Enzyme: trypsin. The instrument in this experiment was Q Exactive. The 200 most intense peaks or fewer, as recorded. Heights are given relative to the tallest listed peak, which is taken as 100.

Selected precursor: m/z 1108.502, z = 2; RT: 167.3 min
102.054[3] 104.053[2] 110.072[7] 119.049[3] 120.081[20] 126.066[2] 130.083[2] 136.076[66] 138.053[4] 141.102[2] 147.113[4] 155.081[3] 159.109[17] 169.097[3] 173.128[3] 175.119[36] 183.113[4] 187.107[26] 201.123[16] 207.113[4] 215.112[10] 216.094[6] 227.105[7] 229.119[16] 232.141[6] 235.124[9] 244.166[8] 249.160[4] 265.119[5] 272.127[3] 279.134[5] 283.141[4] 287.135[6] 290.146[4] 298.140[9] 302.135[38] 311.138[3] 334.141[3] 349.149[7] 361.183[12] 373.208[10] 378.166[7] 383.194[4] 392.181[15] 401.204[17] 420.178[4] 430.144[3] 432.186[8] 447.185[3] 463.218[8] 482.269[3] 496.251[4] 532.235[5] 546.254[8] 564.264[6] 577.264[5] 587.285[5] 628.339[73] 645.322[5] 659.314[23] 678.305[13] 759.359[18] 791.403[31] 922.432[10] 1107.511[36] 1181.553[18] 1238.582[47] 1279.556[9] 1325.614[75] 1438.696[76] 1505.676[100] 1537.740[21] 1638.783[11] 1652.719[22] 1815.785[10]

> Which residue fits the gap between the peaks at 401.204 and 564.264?
The separation is 163.060, consistent with tyrosine (Y) at residue mass 163.063.

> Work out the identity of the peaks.
m/z 175.119: y1 +R
m/z 232.141: y2 +G
m/z 496.251: y4 +YT
m/z 659.314: y5 +Y
m/z 1279.556: y10
m/z 1505.676: y12 +PE
m/z 1652.719: y13 +F
m/z 1815.785: y14 +Y
m/z 187.107: b2 +SV
m/z 302.135: b3 +D
m/z 401.204: b4 +V
m/z 564.264: b5 +Y
m/z 215.112: y2-17
m/z 169.097: b2-18
m/z 383.194: b4-18
m/z 546.254: b5-18
m/z 373.208: a4
m/z 298.140: int. PEA
m/z 378.166: int. DVY
m/z 102.054: immonium E
m/z 120.081: immonium F
m/z 136.076: immonium Y

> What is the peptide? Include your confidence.
SVDVYFPEATWFDYYTGR
How sure: 99%
Looks chimeric with: DLYANTVLSGGTTMYPGIADR/2 at m/z 1108.04, with b2 229.119, y2 290.146, y3 361.183, b3 392.181, b4 463.218, b5 577.264, y6 628.339, b6 678.305, y7 791.403, y11 1181.553, y12 1238.582, y13 1325.614, y14 1438.696